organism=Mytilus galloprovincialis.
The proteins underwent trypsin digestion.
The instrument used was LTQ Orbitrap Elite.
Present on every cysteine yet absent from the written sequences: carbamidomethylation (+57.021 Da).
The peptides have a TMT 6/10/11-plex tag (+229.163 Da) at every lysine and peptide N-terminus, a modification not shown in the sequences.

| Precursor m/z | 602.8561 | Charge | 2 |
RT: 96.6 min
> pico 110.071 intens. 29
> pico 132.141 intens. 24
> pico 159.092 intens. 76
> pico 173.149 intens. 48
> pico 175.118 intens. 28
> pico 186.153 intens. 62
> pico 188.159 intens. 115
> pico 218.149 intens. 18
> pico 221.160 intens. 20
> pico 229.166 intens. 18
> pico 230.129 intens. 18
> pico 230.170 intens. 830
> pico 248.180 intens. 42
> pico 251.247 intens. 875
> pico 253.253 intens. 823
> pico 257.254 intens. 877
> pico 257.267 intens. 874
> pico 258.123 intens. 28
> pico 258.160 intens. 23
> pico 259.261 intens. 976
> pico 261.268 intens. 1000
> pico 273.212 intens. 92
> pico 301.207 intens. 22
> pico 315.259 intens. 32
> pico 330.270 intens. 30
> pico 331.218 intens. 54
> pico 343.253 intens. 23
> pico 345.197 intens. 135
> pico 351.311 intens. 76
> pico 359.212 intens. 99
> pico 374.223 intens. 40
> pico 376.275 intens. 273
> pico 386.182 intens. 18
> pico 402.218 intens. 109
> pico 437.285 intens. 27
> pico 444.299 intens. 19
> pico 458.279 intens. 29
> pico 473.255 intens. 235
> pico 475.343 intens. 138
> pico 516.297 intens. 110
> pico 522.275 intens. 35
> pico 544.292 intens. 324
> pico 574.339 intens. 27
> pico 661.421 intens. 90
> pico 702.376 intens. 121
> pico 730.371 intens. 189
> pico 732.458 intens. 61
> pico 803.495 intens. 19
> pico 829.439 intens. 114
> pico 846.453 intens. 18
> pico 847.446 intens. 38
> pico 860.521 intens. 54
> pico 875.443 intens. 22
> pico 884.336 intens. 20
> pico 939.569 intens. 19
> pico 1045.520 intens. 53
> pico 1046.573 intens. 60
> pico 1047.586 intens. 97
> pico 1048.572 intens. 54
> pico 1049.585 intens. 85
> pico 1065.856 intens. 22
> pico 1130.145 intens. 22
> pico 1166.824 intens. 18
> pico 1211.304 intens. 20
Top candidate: DGAAWVK [0.99]
Modifications: only the fixed ones | Chemical formula: C50[13C]8H91N11[15N]2O14 | Error: -3.4 ppm | Intensity explained: 29% | Cleavages seen: 6 of 6 | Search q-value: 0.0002 | Taxon: Mytilus galloprovincialis | Order taken from the database: none
Peak identities:
159.092,imm(W)
230.170,intact tag
345.197,b1
374.223,a2
376.275,y1
402.218,b2
473.255,b3
475.343,y2
516.297,a4
544.292,b4
661.421,y3
702.376,a5
730.371,b5
732.458,y4
803.495,y5
829.439,b6
860.521,y6